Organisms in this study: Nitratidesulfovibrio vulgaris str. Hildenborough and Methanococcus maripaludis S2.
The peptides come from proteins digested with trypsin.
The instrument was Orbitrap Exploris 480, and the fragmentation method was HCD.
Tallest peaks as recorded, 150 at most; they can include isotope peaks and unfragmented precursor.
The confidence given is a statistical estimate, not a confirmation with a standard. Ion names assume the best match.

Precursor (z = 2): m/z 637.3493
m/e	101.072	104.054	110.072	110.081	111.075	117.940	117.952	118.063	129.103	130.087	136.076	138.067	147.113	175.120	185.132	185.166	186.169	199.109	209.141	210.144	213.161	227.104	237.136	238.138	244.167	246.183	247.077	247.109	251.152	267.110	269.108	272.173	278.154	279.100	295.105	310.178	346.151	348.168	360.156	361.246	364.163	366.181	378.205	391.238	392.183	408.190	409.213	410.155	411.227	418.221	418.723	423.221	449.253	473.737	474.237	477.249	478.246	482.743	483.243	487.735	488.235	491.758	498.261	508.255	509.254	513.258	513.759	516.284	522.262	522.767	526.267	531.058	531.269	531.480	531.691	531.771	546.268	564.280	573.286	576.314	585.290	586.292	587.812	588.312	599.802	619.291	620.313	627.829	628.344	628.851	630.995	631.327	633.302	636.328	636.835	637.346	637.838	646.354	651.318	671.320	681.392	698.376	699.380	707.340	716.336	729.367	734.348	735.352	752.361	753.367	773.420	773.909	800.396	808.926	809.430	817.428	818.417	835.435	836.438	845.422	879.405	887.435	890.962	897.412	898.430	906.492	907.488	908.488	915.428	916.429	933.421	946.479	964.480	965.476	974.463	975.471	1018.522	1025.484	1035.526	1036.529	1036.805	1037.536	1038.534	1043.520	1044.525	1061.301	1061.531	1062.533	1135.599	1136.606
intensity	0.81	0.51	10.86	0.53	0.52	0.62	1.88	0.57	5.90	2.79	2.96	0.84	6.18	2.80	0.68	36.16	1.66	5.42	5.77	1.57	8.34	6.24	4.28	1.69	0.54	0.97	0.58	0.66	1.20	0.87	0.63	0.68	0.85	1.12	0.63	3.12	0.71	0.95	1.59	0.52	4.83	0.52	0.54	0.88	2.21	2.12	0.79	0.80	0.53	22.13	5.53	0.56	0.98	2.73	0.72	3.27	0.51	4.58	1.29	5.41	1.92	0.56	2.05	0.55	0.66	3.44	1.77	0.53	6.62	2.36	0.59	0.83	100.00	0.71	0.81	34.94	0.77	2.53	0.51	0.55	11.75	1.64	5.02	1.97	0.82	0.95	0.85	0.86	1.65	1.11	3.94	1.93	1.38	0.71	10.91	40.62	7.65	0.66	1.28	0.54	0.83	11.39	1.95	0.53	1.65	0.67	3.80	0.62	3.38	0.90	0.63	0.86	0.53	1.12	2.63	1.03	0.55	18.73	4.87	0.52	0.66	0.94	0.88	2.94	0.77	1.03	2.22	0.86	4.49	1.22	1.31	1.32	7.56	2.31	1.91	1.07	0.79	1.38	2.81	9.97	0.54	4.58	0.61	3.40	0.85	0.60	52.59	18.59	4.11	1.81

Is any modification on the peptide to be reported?
Modifications to report: none.

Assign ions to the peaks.
147.113 (y1), 310.178 (y2), 411.227 (y3), 498.261 (y4), 585.290 (y5), 698.376 (y6), 835.435 (y7), 418.221 (y7^2), 964.480 (y8), 482.743 (y8^2), 1061.531 (y9), 531.269 (y9^2), 587.812 (y10^2), 213.161 (b2), 576.314 (b5), 129.103 (y1-H2O), 130.087 (y1-NH3), 817.428 (y7-H2O), 409.213 (y7-H2O^2), 473.737 (y8-H2O^2), 1043.520 (y9-H2O), 522.262 (y9-H2O^2), 185.166 (a2), 628.344 (parent-H2O^2), 637.346 (parent^2), 199.109 (PE-CO internal), 227.104 (PE internal), 251.152 (HL internal), 267.110 (EH internal), 346.151 (PEH-H2O internal), 364.163 (PEH internal), 477.249 (IPEH internal), 564.280 (PEHLS internal), 110.072 (imm H), 136.076 (imm Y), 111.075 (imm H isotope), 186.169 (a2 isotope), 418.723 (y7^2 isotope), 474.237 (y8-H2O^2 isotope), 483.243 (y8^2 isotope), 522.767 (y9-H2O^2 isotope), 531.771 (y9^2 isotope), 586.292 (y5 isotope), 588.312 (y10^2 isotope), 628.851 (parent-H2O^2 isotope), 699.380 (y6 isotope), 836.438 (y7 isotope), 965.476 (y8 isotope), 1044.525 (y9-H2O isotope), 1062.533 (y9 isotope)

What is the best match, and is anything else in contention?
VIPEHLSSTYK
Probability: 99%

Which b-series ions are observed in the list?
b2 and b5.

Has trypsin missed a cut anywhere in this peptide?
Count: 0.